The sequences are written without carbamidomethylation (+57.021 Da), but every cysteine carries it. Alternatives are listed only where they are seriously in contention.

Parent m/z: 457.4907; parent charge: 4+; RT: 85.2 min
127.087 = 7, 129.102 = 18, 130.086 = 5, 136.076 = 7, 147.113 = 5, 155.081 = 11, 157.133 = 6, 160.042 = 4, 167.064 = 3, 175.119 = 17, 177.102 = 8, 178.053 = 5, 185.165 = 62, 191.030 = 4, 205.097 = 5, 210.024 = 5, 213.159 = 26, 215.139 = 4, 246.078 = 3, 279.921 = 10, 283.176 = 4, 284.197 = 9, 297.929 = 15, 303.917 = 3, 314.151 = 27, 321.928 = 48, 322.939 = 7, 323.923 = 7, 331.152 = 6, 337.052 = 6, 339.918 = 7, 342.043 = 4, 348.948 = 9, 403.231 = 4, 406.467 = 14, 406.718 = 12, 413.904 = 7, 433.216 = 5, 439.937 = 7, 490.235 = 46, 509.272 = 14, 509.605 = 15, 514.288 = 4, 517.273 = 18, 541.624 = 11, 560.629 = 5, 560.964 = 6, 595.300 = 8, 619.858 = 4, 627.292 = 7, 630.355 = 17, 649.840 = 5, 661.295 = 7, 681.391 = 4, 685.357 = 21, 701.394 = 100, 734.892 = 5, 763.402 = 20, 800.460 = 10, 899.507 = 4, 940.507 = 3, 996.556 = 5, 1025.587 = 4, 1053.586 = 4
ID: FGPGVAFRAPSIHGGSGGR, probability 99%
Modifications: none | Formula: C81H123N27O22 | Share of listed intensity explained: 32% | Bonds covered: 10 of 18 | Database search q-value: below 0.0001 | Protein: Keratin, type I cytoskeletal 19 (KRT19, P08727) | Residues: 25-43 | Species: Homo sapiens | Residues the ladder does not order: F7-I12, G15-G18
Annotated peaks:
175.119 → y1
177.102 → a2
205.097 → b2
314.151 → y7^2
406.467 → y17^4
406.718 → y17^4 isotope
433.216 → y5
490.235 → y6
509.272 → y16^3
509.605 → y16^3 isotope
541.624 → y17^3
560.629 → y18^3
560.964 → y18^3 isotope
627.292 → y7
649.840 → y13^2
685.357 → y14^2
734.892 → y15^2
763.402 → y16^2

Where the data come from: The study's record names Homo sapiens and Mus musculus. Proteolysis: trypsin. Instrument of acquisition: Q Exactive.